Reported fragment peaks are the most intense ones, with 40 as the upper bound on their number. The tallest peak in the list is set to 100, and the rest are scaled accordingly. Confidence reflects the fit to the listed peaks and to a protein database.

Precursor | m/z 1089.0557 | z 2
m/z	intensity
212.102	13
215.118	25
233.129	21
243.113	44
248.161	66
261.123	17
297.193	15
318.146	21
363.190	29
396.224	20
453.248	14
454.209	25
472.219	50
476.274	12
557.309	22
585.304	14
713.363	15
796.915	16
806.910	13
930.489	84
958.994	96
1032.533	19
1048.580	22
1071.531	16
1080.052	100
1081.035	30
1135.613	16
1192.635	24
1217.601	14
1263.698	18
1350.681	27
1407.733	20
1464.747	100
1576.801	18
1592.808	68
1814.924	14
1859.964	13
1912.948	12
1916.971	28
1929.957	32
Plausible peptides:
1. (ac)-AFGPGLQGGSAGSPARFTIDTK	near certain
Mods: acetylation on the N-terminus | Elemental formula: C96H149N27O31 | Calculated monoisotopic mass: 2176.0913 Da | Share of listed intensity explained: 85% | Bonds covered: 13 of 21 | Protein's organism: Homo sapiens | Measured neutral mass: 2176.097 Da | Stretches of unproven order: P4-G5, G9-A11, P14-T18, T21-K22
Annotated peaks:
248.161	y2
363.190	y3
476.274	y4
1048.580	y9
1135.613	y10
1192.635	y11
1407.733	y14
1464.747	y15
1592.808	y16
796.915	y16^2
1859.964	y19
930.489	y19^2
1916.971	y20
958.994	y20^2
1032.533	y21^2
261.123	b2
318.146	b3
472.219	b5
585.304	b6
713.363	b7
1814.924	b19
1929.957	b20
243.113	b2-18
454.209	b5-18
233.129	a2
557.309	a6
1080.052	precursor-18^2
212.102	internal GPG
396.224	internal PGLQ
453.248	internal PGLQG

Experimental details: This one is from Homo sapiens. Proteins were digested with trypsin. Fragmentation method: HCD.